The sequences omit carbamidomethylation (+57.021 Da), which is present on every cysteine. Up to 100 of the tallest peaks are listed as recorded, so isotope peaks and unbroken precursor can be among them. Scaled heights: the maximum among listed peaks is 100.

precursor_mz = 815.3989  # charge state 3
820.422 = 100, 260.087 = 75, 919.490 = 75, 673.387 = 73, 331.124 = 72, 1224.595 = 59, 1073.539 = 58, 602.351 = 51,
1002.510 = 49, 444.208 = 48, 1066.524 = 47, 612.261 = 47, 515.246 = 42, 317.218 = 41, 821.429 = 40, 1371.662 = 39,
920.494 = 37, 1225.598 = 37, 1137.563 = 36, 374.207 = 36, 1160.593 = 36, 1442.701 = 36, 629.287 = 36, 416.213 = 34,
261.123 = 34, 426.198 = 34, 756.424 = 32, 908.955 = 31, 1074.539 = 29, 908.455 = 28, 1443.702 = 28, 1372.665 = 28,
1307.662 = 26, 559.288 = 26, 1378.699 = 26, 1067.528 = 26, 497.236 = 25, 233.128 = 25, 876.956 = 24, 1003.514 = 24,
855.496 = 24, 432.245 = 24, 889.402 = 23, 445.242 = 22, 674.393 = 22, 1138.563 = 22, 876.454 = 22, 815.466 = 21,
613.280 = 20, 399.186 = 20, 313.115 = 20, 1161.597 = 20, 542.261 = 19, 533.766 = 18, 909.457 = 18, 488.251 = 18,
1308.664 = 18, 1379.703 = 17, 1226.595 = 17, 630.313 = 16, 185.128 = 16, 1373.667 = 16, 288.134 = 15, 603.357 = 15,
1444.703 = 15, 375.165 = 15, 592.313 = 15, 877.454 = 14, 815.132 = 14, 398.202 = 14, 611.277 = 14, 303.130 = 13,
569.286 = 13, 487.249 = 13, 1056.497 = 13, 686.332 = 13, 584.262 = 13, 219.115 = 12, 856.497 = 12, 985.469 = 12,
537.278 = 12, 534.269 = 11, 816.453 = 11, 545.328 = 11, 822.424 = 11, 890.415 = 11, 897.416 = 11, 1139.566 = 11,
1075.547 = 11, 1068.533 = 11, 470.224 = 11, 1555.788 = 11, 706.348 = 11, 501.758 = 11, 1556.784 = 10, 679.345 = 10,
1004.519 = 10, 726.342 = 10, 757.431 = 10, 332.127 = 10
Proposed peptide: SGDALANPYLAFSAM[Oxidation]VM[Oxidation]AGLDGIK (99%)
Calculated monoisotopic mass: 2443.1763 Da | Mass error: -0.6 ppm | Intensity explained: 82% | Order not shown by the fragments: S1-D3, G22-K24
Peak annotations: 185.128 [int. AL]; 233.128 [int. PY-CO]; 260.087 [b3]; 261.123 [int. PY]; 303.130 [a4]; 313.115 [b4-H2O]; 317.218 [y3]; 331.124 [b4]; 332.127 [b4 13C]; 374.207 [int. PYL]; 375.165 [int. NPY]; 416.213 [a5]; 426.198 [b5-H2O]; 432.245 [y4]; 444.208 [b5]; 445.242 [int. PYLA]; 487.249 [a6]; 488.251 [int. NPYL]; 497.236 [b6-H2O]; 515.246 [b6]; 533.766 [y10++]; 534.269 [y10++ 13C]; 545.328 [y5]; 569.286 [y11++]; 592.313 [int. PYLAF]; 602.351 [y6]; 603.357 [y6 13C]; 611.277 [b7-H2O]; 612.261 [b7-NH3]; 629.287 [b7]; 673.387 [y7]; 674.393 [y7 13C]; 679.345 [int. PYLAFS]; 686.332 [y13++]; 726.342 [b8]; 756.424 [y8-CH4SO]; 757.431 [y8-CH4SO 13C]; 820.422 [y8]; 821.429 [y8 13C]; 855.496 [y9-CH4SO]; 856.497 [y9-CH4SO 13C]; 876.454 [y17-CH4SO++]; 876.956 [y17-CH4SO++ 13C]; 877.454 [y17-CH4SO++ 13C2]; 889.402 [b9]; 908.455 [y17++]; 908.955 [y17++ 13C]; 909.457 [y17++ 13C2]; 919.490 [y9]; 920.494 [y9 13C]; 985.469 [b10-NH3]; 1056.497 [b11-NH3]; 1066.524 [y10]; 1067.528 [y10 13C]; 1068.533 [y10 13C2]; 1137.563 [y11]; 1138.563 [y11 13C]; 1139.566 [y11 13C2]; 1160.593 [y12-CH4SO]; 1161.597 [y12-CH4SO 13C]; 1224.595 [y12]; 1225.598 [y12 13C]; 1226.595 [y12 13C2]; 1307.662 [y13-CH4SO]; 1308.664 [y13-CH4SO 13C]; 1371.662 [y13]; 1372.665 [y13 13C]; 1373.667 [y13 13C2]; 1378.699 [y14-CH4SO]; 1379.703 [y14-CH4SO 13C]; 1442.701 [y14]; 1443.702 [y14 13C]; 1444.703 [y14 13C2]; 1555.788 [y15]; 1556.784 [y15 13C]

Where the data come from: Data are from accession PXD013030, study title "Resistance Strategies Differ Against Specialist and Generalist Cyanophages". Sample details: organism: Synechococcus; treatment: cyanophage infection. The proteins were cleaved with trypsin. Which instrument and fragmentation? Q Exactive and HCD.